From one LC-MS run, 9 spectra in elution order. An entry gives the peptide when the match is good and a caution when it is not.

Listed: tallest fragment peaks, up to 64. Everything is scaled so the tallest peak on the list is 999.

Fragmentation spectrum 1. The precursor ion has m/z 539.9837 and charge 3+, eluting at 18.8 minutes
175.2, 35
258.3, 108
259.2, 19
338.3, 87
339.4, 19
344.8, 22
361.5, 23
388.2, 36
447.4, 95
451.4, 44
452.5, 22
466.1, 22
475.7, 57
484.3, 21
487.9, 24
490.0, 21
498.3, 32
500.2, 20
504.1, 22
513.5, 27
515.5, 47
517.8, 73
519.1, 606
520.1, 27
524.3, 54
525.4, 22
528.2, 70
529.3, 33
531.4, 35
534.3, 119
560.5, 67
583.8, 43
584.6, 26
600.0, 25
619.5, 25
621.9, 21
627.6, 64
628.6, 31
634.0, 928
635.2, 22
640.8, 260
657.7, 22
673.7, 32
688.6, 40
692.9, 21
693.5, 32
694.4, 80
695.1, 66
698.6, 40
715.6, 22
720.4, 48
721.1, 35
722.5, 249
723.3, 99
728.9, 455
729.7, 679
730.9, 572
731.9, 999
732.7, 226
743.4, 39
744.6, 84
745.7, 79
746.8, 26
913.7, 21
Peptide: [TMTpro]-AALQSQAEALRR (0.90)
Assigned peaks:
- 175.2: y1
- 258.3: y4++
- 447.4: b2
- 534.3: precursor-H2O+++
- 621.9: y11++
- 722.5: b11++

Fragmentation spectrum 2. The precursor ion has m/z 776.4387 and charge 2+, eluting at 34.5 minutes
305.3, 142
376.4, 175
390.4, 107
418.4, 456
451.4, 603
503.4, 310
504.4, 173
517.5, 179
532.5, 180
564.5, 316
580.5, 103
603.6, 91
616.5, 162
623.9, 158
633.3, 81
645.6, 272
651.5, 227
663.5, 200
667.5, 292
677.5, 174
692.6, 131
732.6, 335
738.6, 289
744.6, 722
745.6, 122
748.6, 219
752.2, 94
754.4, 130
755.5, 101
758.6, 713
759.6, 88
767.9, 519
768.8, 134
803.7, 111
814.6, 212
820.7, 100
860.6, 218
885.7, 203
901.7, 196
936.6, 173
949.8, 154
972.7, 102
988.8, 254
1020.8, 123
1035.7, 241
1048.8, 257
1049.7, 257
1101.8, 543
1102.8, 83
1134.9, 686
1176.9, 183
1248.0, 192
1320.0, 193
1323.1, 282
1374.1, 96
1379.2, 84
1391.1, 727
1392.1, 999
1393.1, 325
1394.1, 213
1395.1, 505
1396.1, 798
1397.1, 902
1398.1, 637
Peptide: [TMTpro]-AQFYASEK[TMTpro] (0.99)
Assigned peaks:
- 376.4: b1
- 451.4: y1
- 580.5: y2
- 651.5: b3
- 667.5: y3
- 738.6: y4
- 767.9: precursor-H2O++
- 814.6: b4
- 885.7: b5
- 901.7: y5
- 972.7: b6
- 1048.8: y6
- 1101.8: b7
- 1102.8: b7 isotope

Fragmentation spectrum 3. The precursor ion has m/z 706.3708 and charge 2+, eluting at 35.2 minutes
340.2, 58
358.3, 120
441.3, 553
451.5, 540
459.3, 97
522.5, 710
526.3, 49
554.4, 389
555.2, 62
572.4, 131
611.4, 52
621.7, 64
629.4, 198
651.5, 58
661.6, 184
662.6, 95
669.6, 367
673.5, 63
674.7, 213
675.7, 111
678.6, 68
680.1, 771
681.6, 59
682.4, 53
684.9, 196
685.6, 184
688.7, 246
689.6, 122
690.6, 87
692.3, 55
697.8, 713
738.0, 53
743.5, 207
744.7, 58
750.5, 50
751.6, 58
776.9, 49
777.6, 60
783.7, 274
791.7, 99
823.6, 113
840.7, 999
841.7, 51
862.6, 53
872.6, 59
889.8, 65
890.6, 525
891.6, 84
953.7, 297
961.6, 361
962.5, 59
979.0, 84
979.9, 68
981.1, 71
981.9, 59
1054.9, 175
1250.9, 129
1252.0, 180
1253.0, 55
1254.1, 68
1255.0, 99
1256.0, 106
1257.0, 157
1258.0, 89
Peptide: [TMTpro]-YC[Carbamidomethyl]DPNLGLR (0.40)
Assigned peaks:
- 572.4: y5
- 651.5: y6-H2O
- 669.6: y6
- 697.8: precursor-H2O++
- 743.5: b3
- 744.7: b3 isotope
- 840.7: b4
- 841.7: b4 isotope

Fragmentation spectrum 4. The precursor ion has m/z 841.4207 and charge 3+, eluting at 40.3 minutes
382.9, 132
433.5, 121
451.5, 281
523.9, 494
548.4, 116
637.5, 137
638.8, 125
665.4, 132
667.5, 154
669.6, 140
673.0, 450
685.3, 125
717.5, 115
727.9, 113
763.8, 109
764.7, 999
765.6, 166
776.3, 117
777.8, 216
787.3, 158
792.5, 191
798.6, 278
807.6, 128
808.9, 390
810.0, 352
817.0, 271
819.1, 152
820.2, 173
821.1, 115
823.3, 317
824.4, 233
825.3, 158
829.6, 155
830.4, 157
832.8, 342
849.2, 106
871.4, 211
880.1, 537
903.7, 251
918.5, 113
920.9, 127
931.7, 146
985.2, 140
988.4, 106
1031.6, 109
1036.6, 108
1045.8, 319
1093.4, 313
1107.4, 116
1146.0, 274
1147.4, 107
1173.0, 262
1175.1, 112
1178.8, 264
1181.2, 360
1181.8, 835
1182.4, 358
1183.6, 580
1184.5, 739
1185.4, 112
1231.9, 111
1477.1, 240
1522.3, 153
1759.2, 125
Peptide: [TMTpro]-QSYK[TMTpro]NDFNAEYSEYR (0.90)
Assigned peaks:
- 433.5: b1
- 665.4: b3-H2O
- 673.0: b6++
- 717.5: y5
- 903.7: b10++
- 920.9: y12++
- 985.2: b11++
- 1031.6: y8
- 1036.6: y14-H2O++
- 1045.8: y14++
- 1093.4: b13++
- 1175.1: b14++

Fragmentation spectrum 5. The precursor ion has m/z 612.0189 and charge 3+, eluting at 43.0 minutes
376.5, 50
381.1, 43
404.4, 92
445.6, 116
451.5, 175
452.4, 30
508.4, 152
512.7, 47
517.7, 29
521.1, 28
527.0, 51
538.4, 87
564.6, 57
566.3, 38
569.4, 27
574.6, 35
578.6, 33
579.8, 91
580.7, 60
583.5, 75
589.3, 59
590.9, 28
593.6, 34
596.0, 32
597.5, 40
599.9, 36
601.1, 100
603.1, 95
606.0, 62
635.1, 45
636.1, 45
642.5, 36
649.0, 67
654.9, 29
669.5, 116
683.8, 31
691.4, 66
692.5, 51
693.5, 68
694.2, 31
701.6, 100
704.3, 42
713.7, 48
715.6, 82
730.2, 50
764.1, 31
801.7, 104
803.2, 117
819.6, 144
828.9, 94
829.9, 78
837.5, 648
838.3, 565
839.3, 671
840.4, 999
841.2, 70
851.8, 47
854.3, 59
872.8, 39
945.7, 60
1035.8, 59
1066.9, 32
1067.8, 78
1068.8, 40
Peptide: [TMTpro]-ALRDEYIMSK[TMTpro] (0.90)
Assigned peaks:
- 376.5: b1
- 445.6: b5++
- 451.5: y1
- 452.4: y1 isotope
- 527.0: b6++
- 538.4: y2
- 583.5: b7++
- 649.0: b8++
- 669.5: y3
- 730.2: y9++
- 945.7: y5

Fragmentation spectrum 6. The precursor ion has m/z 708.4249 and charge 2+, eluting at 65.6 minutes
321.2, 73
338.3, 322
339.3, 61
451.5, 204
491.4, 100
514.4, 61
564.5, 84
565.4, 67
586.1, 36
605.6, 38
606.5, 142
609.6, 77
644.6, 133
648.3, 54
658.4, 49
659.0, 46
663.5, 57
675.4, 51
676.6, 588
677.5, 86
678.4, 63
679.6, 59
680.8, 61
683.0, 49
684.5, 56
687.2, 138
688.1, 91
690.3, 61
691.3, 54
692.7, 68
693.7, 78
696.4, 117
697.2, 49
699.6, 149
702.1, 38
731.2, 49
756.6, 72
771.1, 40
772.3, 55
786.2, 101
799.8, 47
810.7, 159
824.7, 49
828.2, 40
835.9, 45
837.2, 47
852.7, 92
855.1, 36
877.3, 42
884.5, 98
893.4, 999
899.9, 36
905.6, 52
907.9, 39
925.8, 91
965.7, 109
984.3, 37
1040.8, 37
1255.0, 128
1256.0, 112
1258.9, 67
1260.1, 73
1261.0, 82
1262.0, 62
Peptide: [TMTpro]-ADDFVLK[TMTpro] (0.90)
Assigned peaks:
- 451.5: y1
- 491.4: b2
- 564.5: y2
- 606.5: b3
- 663.5: y3
- 699.6: precursor-H2O++
- 810.7: y4
- 852.7: b5
- 925.8: y5
- 965.7: b6
- 1040.8: y6

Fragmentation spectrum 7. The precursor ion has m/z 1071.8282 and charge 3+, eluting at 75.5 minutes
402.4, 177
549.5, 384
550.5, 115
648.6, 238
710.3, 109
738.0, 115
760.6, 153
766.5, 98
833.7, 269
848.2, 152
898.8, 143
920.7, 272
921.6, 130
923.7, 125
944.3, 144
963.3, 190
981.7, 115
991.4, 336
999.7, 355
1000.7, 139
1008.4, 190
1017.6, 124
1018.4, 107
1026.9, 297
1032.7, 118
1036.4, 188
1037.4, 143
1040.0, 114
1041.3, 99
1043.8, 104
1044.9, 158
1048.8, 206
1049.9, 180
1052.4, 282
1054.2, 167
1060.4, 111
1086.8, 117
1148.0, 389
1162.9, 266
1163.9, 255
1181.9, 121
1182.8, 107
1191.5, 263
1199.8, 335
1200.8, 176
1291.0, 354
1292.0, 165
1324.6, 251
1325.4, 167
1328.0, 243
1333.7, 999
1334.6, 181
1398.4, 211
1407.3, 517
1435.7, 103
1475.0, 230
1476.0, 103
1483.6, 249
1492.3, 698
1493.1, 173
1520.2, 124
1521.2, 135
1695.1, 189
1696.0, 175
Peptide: [TMTpro]-C[Carbamidomethyl]DNSSMSLQM[Oxidation]GYTQGANQSGQVFGLGR (0.95)
Assigned peaks:
- 402.4: y4
- 549.5: y5
- 550.5: y5 isotope
- 648.6: y6
- 710.3: y14++
- 760.6: y15++
- 833.7: y8
- 898.8: b13++
- 920.7: y9
- 921.6: y9 isotope
- 944.3: y18++
- 981.7: b6-H2O
- 991.4: b15++
- 999.7: b6
- 1000.7: b6 isotope
- 1008.4: y19++
- 1026.9: b16++
- 1048.8: y10
- 1086.8: b7
- 1162.9: y11
- 1199.8: b8
- 1200.8: b8 isotope
- 1291.0: y13
- 1292.0: y13 isotope
- 1328.0: b9
- 1475.0: b10
- 1476.0: b10 isotope
- 1695.1: b12
- 1696.0: b12 isotope

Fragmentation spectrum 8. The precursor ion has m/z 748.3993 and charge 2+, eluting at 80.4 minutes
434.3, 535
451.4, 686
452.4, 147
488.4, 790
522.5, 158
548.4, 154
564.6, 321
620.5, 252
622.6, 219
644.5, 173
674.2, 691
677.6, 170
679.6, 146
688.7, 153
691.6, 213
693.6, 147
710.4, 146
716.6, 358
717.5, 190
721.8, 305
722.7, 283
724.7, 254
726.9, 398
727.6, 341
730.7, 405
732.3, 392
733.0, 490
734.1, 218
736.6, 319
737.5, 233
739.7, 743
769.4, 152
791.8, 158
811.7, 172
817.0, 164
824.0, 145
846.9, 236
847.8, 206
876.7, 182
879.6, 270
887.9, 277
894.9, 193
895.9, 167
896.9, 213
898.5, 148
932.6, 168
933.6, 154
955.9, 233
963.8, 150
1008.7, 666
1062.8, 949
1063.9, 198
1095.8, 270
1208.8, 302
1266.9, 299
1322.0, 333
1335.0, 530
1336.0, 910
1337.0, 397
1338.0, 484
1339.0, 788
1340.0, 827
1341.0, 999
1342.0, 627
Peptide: [TMTpro]-EWQMESLIR (0.98)
Assigned peaks:
- 434.3: b1
- 488.4: y4
- 620.5: b2
- 739.7: precursor-H2O++
- 876.7: y7
- 879.6: b4
- 1008.7: b5
- 1062.8: y8
- 1063.9: y8 isotope
- 1095.8: b6
- 1208.8: b7
- 1322.0: b8

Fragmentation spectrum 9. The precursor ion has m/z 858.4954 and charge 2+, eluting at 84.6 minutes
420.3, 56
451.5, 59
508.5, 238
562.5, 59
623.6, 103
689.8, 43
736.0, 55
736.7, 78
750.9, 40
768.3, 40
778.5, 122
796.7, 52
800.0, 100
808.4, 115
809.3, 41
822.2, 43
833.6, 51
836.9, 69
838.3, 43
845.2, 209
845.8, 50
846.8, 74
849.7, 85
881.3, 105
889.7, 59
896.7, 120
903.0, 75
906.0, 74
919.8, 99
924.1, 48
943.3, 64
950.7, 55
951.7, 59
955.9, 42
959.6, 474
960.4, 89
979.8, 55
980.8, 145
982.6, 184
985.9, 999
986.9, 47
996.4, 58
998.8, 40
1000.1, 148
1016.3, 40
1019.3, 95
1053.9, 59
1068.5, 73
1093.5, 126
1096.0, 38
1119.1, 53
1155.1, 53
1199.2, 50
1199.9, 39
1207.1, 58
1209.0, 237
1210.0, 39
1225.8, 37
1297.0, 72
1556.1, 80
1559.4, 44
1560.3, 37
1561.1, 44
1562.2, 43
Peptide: [TMTpro]-DAATGFLLDGK[TMTpro] (0.99)
Assigned peaks:
- 420.3: b1
- 451.5: y1
- 508.5: y2
- 562.5: b3
- 623.6: y3
- 736.7: y4
- 979.8: y6-NH3
- 980.8: b7
- 1053.9: y7
- 1155.1: y8
- 1209.0: b9 or y9-NH3
- 1225.8: y9
- 1297.0: y10

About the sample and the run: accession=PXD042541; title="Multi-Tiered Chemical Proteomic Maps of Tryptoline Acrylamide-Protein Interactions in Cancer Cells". organism=Homo sapiens. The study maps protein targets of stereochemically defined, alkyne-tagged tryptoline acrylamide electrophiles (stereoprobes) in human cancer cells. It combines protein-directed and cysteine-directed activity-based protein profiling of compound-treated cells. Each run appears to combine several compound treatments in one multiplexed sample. Sample conditions: strain: Ramos; material: cells. Digestion protease: trypsin. Spectra were acquired by CID fragmentation. Expect fragment mass errors of up to 0.5 m/z.